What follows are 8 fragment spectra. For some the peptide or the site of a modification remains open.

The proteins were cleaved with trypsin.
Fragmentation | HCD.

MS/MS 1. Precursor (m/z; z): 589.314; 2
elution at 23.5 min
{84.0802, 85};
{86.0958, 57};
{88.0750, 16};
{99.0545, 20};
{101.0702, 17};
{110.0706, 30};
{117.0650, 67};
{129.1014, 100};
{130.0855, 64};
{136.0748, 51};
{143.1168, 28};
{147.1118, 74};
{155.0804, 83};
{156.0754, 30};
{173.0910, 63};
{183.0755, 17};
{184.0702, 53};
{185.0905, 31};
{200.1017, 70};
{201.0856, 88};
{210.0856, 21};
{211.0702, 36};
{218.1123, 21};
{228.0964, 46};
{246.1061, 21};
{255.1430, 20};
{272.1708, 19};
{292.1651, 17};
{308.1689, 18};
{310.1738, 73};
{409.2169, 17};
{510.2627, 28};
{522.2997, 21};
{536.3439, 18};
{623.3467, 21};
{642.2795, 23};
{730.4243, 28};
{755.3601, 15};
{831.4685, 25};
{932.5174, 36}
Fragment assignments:
m/z 147.1118: y1
m/z 310.1738: y2
m/z 536.3439: y4
m/z 730.4243: y6
m/z 831.4685: y7
m/z 932.5174: y8
m/z 246.1061: b2
m/z 642.2795: b6
m/z 755.3601: b7
m/z 129.1014: y1-H2O
m/z 130.0855: y1-NH3
m/z 292.1651: y2-H2O
m/z 228.0964: b2-H2O
m/z 117.0650: a1
m/z 218.1123: a2
m/z 308.1689: int GHL
m/z 409.2169: int TGHL
m/z 84.0802: Imm-K-NH3
m/z 86.0958: Imm-L/I
m/z 110.0706: Imm-H
m/z 136.0748: Imm-Y
Top candidate: [+57.0215]-STTTGHLIYK
Est. probability: 0.70
Runners-up: none found

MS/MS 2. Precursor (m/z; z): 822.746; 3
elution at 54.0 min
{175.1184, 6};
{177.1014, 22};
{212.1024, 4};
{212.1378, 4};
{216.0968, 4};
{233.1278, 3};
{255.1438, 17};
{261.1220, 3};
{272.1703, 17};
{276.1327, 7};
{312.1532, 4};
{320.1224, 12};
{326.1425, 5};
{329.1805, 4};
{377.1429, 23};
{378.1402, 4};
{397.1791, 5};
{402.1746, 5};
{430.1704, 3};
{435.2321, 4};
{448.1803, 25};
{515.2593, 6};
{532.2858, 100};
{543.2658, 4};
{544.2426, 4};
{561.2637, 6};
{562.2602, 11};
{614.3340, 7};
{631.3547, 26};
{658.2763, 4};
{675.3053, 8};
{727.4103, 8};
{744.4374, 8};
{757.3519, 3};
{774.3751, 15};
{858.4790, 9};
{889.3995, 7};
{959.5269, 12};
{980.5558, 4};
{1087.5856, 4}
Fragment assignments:
m/z 175.1184: y1
m/z 272.1703: y2
m/z 435.2321: y3
m/z 532.2858: y4
m/z 631.3547: y5
m/z 744.4374: y6
m/z 858.4790: y7
m/z 959.5269: y8
m/z 1087.5856: y9
m/z 320.1224: b2
m/z 377.1429: b3
m/z 448.1803: b4
m/z 561.2637: b5
m/z 675.3053: b6
m/z 774.3751: b7
m/z 889.3995: b8
m/z 255.1438: y2-NH3
m/z 515.2593: y4-NH3
m/z 727.4103: y6-NH3
m/z 430.1704: b4-H2O
m/z 658.2763: b6-NH3
m/z 757.3519: b7-NH3
m/z 177.1014: a1
m/z 216.0968: int TN
m/z 233.1278: int PY-CO
m/z 261.1220: int PY
m/z 276.1327: int FQ
m/z 329.1805: int TNL
Top candidate: [+57.0215]-FDGALNVDLTEFQTNLVPYPR
Est. probability: 0.70
Runners-up: none found

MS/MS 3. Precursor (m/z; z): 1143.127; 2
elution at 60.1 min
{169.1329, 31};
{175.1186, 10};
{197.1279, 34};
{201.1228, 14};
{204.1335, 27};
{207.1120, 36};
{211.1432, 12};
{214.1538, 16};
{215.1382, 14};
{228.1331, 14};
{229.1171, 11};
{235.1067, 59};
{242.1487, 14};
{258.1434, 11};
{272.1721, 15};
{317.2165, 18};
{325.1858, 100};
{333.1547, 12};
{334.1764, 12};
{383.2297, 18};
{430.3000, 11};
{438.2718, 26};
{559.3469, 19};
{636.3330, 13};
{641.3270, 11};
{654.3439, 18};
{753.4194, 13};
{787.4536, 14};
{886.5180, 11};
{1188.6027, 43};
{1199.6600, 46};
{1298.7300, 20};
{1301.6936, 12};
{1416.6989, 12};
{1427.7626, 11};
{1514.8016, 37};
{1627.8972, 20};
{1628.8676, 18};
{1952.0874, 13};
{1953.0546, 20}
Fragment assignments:
m/z 204.1335: y2
m/z 317.2165: y3
m/z 430.3000: y4
m/z 559.3469: y5
m/z 787.4536: y7
m/z 886.5180: y8
m/z 1199.6600: y11
m/z 1298.7300: y12
m/z 1427.7626: y13
m/z 1514.8016: y14
m/z 1627.8972: y15
m/z 1952.0874: y18
m/z 235.1067: b2
m/z 334.1764: b3
m/z 641.3270: b6-NH3
m/z 753.4194: b7-H2O
m/z 207.1120: a2
m/z 169.1329: int VP-CO
m/z 197.1279: int VP
m/z 201.1228: int LS
m/z 214.1538: int QL-CO
m/z 228.1331: int VQ
m/z 229.1171: int EV
m/z 242.1487: int QL
m/z 325.1858: int PVQ
m/z 438.2718: int PVQL
m/z 654.3439: int PVQLSE
Top candidate: AYVPVQLSEVGQQVEVELLGK
Est. probability: 0.99
Runners-up: none found
Molecular formula: C103H169N25O33
Order not shown by the fragments: A1-Y2, P4-Q6, G11-Q13, E15-V16, G20-K21

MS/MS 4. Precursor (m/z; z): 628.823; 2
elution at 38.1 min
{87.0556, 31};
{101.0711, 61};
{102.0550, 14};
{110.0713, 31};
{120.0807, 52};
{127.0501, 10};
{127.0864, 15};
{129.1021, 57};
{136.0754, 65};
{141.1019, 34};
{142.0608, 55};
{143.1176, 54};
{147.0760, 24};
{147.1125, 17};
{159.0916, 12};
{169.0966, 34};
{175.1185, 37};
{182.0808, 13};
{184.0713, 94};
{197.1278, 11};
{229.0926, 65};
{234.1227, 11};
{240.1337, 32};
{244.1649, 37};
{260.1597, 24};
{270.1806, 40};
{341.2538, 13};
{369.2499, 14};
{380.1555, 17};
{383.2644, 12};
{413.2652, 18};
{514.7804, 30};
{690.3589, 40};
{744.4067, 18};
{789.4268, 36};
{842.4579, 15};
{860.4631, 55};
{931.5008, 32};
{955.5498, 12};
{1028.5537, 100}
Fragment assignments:
m/z 175.1185: y1
m/z 690.3589: y5
m/z 789.4268: y6
m/z 860.4631: y7
m/z 931.5008: y8
m/z 1028.5537: y9
m/z 514.7804: y9^2
m/z 229.0926: b2
m/z 842.4579: y7-H2O
m/z 380.1555: b4-NH3
m/z 87.0556: a1
m/z 240.1337: int PAA
m/z 102.0550: Imm-E
Top candidate: [+57.0215]-GNPAAVC[+57.0215]LLER
Est. probability: 0.60
Runners-up: none found

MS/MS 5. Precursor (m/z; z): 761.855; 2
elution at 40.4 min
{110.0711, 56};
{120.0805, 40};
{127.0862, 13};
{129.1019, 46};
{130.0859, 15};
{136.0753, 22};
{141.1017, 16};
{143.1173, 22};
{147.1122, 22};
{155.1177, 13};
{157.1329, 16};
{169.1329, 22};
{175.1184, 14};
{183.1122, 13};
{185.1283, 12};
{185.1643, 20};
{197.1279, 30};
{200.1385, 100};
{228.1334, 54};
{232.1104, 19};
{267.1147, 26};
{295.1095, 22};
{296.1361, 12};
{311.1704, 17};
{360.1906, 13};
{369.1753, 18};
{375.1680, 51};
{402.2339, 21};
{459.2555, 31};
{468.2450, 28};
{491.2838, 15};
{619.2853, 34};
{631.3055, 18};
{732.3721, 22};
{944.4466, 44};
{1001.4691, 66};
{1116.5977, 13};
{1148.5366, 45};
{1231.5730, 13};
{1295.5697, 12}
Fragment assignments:
m/z 147.1122: y1
m/z 402.2339: y4
m/z 459.2555: y5
m/z 619.2853: y6
m/z 732.3721: y7
m/z 944.4466: y9
m/z 1001.4691: y10
m/z 1148.5366: y11
m/z 1295.5697: y12
m/z 228.1334: b2
m/z 375.1680: b3
m/z 129.1019: y1-H2O
m/z 130.0859: y1-NH3
m/z 1231.5730: y12-CH4SO
m/z 311.1704: b3-CH4SO
m/z 200.1385: a2
m/z 267.1147: int M[+15.9949]F-CO
m/z 295.1095: int M[+15.9949]F
m/z 120.0805: Imm-F
Top candidate: NIM[+15.9949]FGPDIC[+57.0215]GPGTK
Est. probability: 0.99
Runners-up: none found
Molecular formula: C65H103N17O21S2
Order not shown by the fragments: N1-I2, P6-D7, P11-T13

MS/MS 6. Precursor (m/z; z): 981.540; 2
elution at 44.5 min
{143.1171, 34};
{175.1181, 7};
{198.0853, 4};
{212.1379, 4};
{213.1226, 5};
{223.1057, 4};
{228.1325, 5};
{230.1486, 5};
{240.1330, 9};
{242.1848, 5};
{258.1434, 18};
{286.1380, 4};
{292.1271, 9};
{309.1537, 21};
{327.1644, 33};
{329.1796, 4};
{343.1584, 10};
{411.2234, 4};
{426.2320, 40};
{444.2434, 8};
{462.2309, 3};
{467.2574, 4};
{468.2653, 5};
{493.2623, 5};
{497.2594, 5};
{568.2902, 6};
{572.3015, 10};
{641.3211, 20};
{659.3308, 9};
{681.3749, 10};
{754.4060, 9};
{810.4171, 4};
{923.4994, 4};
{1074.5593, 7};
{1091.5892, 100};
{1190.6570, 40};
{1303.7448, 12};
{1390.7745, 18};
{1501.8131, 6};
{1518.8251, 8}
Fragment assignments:
m/z 175.1181: y1
m/z 497.2594: y4
m/z 568.2902: y5
m/z 681.3749: y6
m/z 810.4171: y7
m/z 923.4994: y8
m/z 1091.5892: y10
m/z 1190.6570: y11
m/z 1303.7448: y12
m/z 1390.7745: y13
m/z 1518.8251: y14
m/z 258.1434: b2
m/z 444.2434: b4
m/z 572.3015: b5
m/z 659.3308: b6
m/z 1074.5593: y10-NH3
m/z 1501.8131: y14-NH3
m/z 240.1330: b2-H2O
m/z 327.1644: b3-H2O
m/z 426.2320: b4-H2O
m/z 641.3211: b6-H2O
m/z 754.4060: b7-H2O
m/z 143.1171: a1
m/z 230.1486: a2
m/z 228.1325: int VQ
m/z 329.1796: int QSI
m/z 411.2234: int PALE
Top candidate: [+57.0215]-ISSVQSIVPALEIANAHR
Est. probability: 0.70
Runners-up: none found

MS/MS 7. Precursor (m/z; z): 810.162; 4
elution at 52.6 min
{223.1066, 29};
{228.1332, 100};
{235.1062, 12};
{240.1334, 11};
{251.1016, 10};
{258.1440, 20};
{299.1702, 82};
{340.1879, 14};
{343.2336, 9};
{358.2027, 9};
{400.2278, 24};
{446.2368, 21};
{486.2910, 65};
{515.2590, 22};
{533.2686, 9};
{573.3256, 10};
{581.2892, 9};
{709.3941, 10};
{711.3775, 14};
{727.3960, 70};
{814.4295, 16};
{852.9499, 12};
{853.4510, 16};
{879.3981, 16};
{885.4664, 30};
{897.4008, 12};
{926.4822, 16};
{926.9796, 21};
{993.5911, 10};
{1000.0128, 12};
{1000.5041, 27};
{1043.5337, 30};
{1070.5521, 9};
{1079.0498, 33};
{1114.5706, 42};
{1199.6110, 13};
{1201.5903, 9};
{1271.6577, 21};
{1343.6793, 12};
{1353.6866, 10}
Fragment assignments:
m/z 486.2910: y4
m/z 573.3256: y5
m/z 727.3960: y7
m/z 814.4295: y8
m/z 885.4664: y9
m/z 1000.5041: y10
m/z 852.9499: y16^2
m/z 926.4822: y17^2
m/z 1000.0128: y18^2
m/z 1043.5337: y19^2
m/z 1079.0498: y20^2
m/z 1114.5706: y21^2
m/z 1199.6110: y23^2
m/z 1271.6577: y25^2
m/z 228.1332: b2
m/z 299.1702: b3
m/z 446.2368: b4
m/z 533.2686: b5
m/z 897.4008: b9
m/z 258.1440: y2-H2O
m/z 709.3941: y7-H2O
m/z 1070.5521: y20-NH3^2
m/z 515.2590: b5-H2O
m/z 879.3981: b9-H2O
m/z 223.1066: int SY-CO
m/z 235.1062: int FS
m/z 251.1016: int SY
m/z 340.1879: int PLE
m/z 581.2892: int PGSPLE
m/z 853.4510: y16^2+i
m/z 926.9796: y17^2+i
Top candidate: [+57.0215]-IGAFSYGSGLAASFFSFRVSKDASPGSPLEK
Est. probability: 0.75
Runners-up: none found

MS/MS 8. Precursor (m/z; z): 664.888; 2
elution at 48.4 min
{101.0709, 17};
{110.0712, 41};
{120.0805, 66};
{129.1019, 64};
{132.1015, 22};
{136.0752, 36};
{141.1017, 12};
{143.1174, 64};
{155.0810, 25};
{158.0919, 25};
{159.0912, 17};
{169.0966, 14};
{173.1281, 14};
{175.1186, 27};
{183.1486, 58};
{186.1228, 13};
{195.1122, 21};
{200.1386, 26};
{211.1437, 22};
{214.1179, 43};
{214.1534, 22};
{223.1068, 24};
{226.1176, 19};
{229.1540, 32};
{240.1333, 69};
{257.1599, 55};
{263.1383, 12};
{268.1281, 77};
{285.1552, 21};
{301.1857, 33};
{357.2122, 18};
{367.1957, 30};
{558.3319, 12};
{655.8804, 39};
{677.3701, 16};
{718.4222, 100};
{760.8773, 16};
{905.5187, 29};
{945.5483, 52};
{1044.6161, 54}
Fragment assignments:
m/z 132.1015: y1
m/z 229.1540: y2
m/z 905.5187: y10
m/z 558.3319: y12^2
m/z 214.1179: b2
m/z 211.1437: y2-H2O
m/z 945.5483: b11-H2O
m/z 186.1228: a2
m/z 655.8804: parent-H2O^2
m/z 110.0712: Imm-H
Top candidate: VNPLGGAIALGHPL
Est. probability: 0.70
Runners-up: none found